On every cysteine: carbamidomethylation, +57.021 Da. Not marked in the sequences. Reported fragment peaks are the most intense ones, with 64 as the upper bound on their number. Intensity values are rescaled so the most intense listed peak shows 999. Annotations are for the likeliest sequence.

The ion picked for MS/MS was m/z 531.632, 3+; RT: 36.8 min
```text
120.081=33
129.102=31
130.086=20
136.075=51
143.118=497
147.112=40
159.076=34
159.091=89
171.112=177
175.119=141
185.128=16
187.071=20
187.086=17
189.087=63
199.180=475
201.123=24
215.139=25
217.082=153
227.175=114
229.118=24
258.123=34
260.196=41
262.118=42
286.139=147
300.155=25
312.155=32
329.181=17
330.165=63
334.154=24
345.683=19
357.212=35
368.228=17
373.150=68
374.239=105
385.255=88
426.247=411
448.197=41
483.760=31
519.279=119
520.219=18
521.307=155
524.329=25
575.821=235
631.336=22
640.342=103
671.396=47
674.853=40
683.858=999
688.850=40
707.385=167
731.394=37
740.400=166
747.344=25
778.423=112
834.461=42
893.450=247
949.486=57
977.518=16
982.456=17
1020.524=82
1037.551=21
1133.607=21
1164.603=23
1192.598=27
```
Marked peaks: 175.12 (y(1)), 385.26 (y(3)), 426.25 (y(6)++), 483.76 (y(7)++), 1037.55 (y(8)), 519.28 (y(8)++), 575.82 (y(9)++), 640.34 (y(10)++), 683.86 (y(11)++), 740.40 (y(12)++), 227.18 (b(2)), 368.23 (y(3)-NH3), 524.33 (y(4)-NH3), 671.40 (y(5)-NH3), 834.46 (y(6)-NH3), 949.49 (y(7)-NH3), 1020.52 (y(8)-NH3), 1133.61 (y(9)-NH3), 631.34 (y(10)-H2O++), 674.85 (y(11)-H2O++), 731.39 (y(12)-H2O++), 199.18 (a(2)), 159.08 (internal-AD-CO), 185.13 (internal-IA), 187.07 (internal-AD), 189.09 (internal-SE-CO), 201.12 (internal-LS), 217.08 (internal-SE), 300.16 (internal-IAD), 312.16 (internal-LSE-H2O), 330.17 (internal-LSE), 120.08 (imm F), 136.08 (imm Y)
Peptide: LLSEIADYFRPLR
Probability: 0.99
Elemental formula: C74H117N19O20; Monoisotopic mass: 1591.8722 Da; Matched intensity: 62%; Backbone bonds with an ion: 9 of 12; Protein match: Pyruvate carboxylase subunit B (pycB, L7VMY5); Position in protein: 261-273; Precursor neutral mass: 1591.874 Da; Residues the ladder does not order: Y8-R10, P11-L12

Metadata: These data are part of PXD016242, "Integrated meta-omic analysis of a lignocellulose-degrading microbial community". Sample conditions: organism: SEM1b microbial consortium (Ruminiclostridium thermocellum, Coprothermobacter proteolyticus, Methanothermobacter thermautotrophicus and others); material: cells from culture; medium: spruce cellulose medium; time: 18 h. Protein cleavage by trypsin. Tandem mass spectra were obtained on Q Exactive by means of HCD fragmentation.